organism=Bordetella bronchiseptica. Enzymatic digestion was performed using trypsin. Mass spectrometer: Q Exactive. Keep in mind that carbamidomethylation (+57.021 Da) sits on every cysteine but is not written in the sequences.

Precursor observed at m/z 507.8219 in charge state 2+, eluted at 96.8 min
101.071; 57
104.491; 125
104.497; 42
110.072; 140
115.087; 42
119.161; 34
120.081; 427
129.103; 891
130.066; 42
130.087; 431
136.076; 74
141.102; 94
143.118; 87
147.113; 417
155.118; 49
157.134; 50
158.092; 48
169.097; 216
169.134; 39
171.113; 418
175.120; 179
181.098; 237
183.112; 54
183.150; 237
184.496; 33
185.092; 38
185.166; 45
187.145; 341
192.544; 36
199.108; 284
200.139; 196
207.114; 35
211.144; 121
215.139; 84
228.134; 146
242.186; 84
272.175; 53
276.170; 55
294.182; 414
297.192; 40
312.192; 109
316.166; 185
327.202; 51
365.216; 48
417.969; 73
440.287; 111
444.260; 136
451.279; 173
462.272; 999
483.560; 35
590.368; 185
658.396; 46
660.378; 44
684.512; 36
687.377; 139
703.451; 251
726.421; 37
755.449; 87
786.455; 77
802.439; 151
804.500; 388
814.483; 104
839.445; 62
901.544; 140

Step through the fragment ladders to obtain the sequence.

Since the precursor at m/z 507.8219 has charge 2+, its neutral mass is 1013.629 Da.

Stepping through the y ions from the C-terminus, beginning from water plus a proton (19.018):
y1 147.113: +128.095 = K
y2 294.182: +147.069 = F
y3 365.216: +71.034 = A
y4 462.272: +97.056 = P
y5 590.368: +128.096 = K
y6 703.451: +113.083 = L/I
y7 804.500: +101.049 = T
y8 901.544: +97.044 = P
MH+ - last y ion: 113.09 = L/I

b ladder from the N-terminus, baseline proton = 1.007:
b2 211.144: +210.137 = maybe L/I + P; order not shown
b3 312.192: +101.048 = T

Answer: the peptide is IPTLKPAFK, with calculated mass 1013.627 Da. These steps cannot tell L from I.

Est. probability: 0.99
Annotated peaks: 120.081 immonium F; 129.103 y1-H2O; 130.087 y1-NH3; 141.102 internal PA-CO; 147.113 y1; 169.097 internal PA; 171.113 internal PT-CO; 181.098 internal PT-H2O; 183.150 a2; 187.145 internal TL-CO; 199.108 internal PT; 211.144 b2; 215.139 internal TL; 242.186 internal LK; 276.170 y2-H2O; 294.182 y2; 297.192 internal KPA; 312.192 b3; 316.166 internal PAF; 365.216 y3; 440.287 internal PTLK; 444.260 y4-H2O; 451.279 y8++; 462.272 y4; 590.368 y5; 703.451 y6; 804.500 y7; 901.544 y8